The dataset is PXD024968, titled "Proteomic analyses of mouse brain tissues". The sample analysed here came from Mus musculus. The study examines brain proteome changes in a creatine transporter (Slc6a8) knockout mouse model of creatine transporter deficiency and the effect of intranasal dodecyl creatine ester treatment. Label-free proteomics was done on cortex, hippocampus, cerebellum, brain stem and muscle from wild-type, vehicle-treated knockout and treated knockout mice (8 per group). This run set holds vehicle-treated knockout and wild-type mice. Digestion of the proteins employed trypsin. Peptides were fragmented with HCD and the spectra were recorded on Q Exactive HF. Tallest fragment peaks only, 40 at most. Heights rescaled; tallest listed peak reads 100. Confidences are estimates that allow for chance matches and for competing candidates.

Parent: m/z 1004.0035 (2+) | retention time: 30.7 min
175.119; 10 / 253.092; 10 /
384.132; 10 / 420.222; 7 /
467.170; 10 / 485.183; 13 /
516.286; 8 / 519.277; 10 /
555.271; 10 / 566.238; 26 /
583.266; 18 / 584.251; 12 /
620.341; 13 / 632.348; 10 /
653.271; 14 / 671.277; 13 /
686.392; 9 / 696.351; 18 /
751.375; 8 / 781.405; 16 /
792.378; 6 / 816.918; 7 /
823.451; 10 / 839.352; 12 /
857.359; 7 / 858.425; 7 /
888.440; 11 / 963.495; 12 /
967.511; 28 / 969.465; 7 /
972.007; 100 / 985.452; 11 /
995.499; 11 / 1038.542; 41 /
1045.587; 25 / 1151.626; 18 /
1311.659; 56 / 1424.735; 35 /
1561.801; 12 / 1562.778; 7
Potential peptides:
  INM(+15.99)AHLC(+57.02)IAGSHAVNGVAR: 0.99
Elemental formula: C83H139N29O25S2 | Calculated mass: 2005.9938 Da | Error: -0.7 ppm | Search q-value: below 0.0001 | Measured neutral mass: 2005.992 Da
Annotated peaks: y1 (175.119); y5 (516.286); a5 (555.271); b5-NH3 (566.238); b5 (583.266); b6-CH4SO (632.348); y7 (686.392); b6 (696.351); y15^2 (781.405); b7-CH4SO (792.378); y16^2 (816.918); y8 (823.451); b7-NH3 (839.352); y10 (967.511); b8 (969.465); prec-CH4SO^2 (972.007); prec-NH3^2 (995.499); y11 (1038.542); y12 (1151.626); y13 (1311.659); y14 (1424.735); y15 (1561.801)